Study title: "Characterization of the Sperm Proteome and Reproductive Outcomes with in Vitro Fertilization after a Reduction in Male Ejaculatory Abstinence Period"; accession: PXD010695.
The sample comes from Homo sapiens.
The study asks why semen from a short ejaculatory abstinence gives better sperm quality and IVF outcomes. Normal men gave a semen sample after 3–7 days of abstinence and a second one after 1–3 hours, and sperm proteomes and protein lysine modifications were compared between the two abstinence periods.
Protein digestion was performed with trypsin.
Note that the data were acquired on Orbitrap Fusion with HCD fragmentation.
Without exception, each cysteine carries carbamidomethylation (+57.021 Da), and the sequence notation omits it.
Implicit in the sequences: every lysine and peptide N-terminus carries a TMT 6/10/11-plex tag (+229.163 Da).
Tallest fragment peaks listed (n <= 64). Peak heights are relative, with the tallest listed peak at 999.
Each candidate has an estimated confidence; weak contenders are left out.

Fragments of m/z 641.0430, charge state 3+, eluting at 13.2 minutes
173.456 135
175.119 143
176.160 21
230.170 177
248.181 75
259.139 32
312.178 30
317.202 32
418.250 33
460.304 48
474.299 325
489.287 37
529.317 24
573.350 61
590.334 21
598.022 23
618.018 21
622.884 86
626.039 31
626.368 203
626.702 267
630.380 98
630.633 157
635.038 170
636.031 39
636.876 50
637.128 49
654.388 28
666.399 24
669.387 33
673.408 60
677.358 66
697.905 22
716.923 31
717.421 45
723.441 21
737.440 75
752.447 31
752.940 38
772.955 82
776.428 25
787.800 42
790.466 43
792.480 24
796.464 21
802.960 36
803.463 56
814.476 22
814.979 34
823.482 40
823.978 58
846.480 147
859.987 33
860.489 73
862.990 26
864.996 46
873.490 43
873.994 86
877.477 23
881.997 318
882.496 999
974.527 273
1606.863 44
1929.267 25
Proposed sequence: STATKPTVTQATTR (99%)
Modifications: only the fixed ones
Chemical formula: C76[13C]8H147N21[15N]2O27
Theoretical neutral mass: 1920.1046 Da
Cleavages seen: 13 of 13
From protein: Mucin-6 (MUC6, Q6W4X9)
Observed mass: 1920.107 Da
Residues the ladder does not order: none
Identified fragments:
mz,ion
175.119,y1
230.170,whole tag
259.139,y2-NH3
317.202,b1
418.250,b2
474.299,b5(2+)
489.287,b3
573.350,b7(2+)
590.334,b4
622.884,b8(2+)
635.038,p-H2O(3+)
666.399,y10(2+)
673.408,b9(2+)
677.358,y6
716.923,y11(2+)
717.421,y11(2+) isotope
737.440,b10(2+)
752.447,y12(2+)
772.955,b11(2+)
776.428,y7
802.960,y13(2+)
803.463,y13(2+) isotope
814.476,b12-H2O(2+)
814.979,b12-H2O(2+) isotope
823.482,b12(2+)
823.978,b12(2+) isotope
864.996,b13-H2O(2+)
873.994,b13(2+)
877.477,y8
974.527,y9